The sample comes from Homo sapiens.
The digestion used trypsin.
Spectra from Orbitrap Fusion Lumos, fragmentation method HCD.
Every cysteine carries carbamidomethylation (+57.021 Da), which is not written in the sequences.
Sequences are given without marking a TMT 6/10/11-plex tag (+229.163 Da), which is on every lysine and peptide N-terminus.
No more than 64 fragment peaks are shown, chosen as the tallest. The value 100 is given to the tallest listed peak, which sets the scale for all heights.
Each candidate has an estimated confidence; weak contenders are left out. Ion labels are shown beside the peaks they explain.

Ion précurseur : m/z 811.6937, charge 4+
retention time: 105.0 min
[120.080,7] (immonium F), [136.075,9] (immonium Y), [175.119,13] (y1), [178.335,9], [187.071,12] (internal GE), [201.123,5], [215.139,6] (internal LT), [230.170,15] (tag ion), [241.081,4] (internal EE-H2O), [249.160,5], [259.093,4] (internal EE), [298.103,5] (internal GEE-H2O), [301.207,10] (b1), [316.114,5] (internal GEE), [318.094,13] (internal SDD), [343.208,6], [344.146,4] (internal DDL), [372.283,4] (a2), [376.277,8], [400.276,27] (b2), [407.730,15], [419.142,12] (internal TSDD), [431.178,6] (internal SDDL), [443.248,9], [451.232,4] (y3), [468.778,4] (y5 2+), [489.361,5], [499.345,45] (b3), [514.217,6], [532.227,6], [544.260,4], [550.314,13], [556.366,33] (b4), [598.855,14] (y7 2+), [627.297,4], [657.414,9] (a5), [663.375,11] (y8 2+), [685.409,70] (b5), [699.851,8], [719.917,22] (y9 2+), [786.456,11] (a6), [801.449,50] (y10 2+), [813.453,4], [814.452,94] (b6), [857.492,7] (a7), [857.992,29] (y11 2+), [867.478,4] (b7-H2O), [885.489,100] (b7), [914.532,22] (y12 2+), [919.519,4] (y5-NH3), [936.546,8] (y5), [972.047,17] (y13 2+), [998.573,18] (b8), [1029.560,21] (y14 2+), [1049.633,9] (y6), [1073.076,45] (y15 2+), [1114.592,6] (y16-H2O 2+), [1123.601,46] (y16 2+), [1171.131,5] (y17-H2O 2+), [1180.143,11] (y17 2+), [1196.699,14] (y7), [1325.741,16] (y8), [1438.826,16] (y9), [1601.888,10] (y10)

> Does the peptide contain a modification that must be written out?
No, none.

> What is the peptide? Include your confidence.
AVVGEEALTSDDLLYLEFLQKFER (prob. 99%)

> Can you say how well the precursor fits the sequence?
Theory gives m/z 811.6943; the error is then -0.7 ppm.

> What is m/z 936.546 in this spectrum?
That's y5 at m/z 936.546, in other words the last 5 residues (QKFER), charge 1+.

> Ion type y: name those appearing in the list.
y1, y3, y5, y6, y7, y8, y9, y10, y11, y12, y13, y14, y15, y16 and y17.